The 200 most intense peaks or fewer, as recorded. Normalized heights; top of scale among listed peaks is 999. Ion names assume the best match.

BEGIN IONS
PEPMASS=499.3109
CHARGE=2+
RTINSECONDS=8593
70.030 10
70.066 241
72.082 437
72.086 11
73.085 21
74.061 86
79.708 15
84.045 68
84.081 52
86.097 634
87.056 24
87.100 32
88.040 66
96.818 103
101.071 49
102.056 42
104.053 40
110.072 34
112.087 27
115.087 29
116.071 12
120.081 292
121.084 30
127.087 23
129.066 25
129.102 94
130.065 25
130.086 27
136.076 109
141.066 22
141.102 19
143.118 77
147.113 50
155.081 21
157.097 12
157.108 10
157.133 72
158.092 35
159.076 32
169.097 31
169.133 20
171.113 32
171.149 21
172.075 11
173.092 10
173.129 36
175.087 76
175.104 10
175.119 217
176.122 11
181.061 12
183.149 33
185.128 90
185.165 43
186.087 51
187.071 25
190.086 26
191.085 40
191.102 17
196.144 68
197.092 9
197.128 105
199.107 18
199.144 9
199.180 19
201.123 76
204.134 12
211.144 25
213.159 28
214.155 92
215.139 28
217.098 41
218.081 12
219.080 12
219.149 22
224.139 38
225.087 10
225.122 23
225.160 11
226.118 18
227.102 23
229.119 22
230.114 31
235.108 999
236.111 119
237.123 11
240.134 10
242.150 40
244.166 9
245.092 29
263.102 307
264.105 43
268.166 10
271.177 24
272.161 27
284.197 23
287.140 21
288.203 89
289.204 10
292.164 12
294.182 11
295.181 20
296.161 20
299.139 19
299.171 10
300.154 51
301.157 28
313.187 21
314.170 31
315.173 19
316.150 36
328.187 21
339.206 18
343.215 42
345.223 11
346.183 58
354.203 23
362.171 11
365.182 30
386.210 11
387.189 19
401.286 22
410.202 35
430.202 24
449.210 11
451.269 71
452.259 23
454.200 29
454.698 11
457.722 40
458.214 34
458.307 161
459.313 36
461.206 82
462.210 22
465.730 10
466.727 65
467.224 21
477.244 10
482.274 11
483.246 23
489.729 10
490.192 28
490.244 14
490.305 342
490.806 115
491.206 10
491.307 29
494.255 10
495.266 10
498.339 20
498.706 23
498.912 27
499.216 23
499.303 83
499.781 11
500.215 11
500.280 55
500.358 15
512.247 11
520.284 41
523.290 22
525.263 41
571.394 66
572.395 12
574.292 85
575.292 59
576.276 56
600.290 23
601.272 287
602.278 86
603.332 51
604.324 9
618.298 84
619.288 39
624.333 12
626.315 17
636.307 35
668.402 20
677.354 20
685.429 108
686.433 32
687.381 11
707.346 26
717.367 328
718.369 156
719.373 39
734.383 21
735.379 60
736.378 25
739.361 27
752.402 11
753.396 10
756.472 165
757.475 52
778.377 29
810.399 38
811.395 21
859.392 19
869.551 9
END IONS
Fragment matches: 86.097 -> imm(L/I) | 490.305 -> prec-H2O++ | 175.119 -> y1 | 756.472 -> y7 | 458.307 -> y4 | 490.806 -> prec-H2O++ 13C | 685.429 -> y6 | 214.155 -> a2 | 288.203 -> y2 | 84.045 -> imm(Q-NH3) | 571.394 -> y5 | 757.475 -> y7 13C | 101.071 -> a1 | 343.215 -> y6++ | 242.150 -> b2 | 224.139 -> b2-H2O | 459.313 -> y4 13C | 410.202 -> b4-NH3 | 158.092 -> y1-NH3 | 686.433 -> y6 13C | 87.100 -> imm(L/I) 13C | 491.307 -> prec-H2O++ 13C2 | 112.087 -> imm(R-NH3) | 271.177 -> y2-NH3 | 87.056 -> imm(N) | 284.197 -> LGL internal | 225.122 -> b2-NH3 | 401.286 -> y3 | 523.290 -> b5-NH3 | 313.187 -> b3 | 296.161 -> b3-NH3 | 668.402 -> y6-NH3 | 295.181 -> b3-H2O | 572.395 -> y5 13C | 176.122 -> y1 13C | 157.108 -> y1-H2O | 289.204 -> y2 13C | 299.171 -> LAN internal | 869.551 -> y8
Match: QLANLGLLR
Estimated confidence: 0.99
Not ruled out: n/a
Modified residues: none
Elemental formula: C44H80N14O12
Matched intensity: 26%
Residues the ladder does not order: none

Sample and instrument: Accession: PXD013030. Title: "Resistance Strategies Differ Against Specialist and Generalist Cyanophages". Sample details: organism: Synechococcus; treatment: uninfected. The digest was prepared with trypsin. Run on Q Exactive, fragmented with HCD.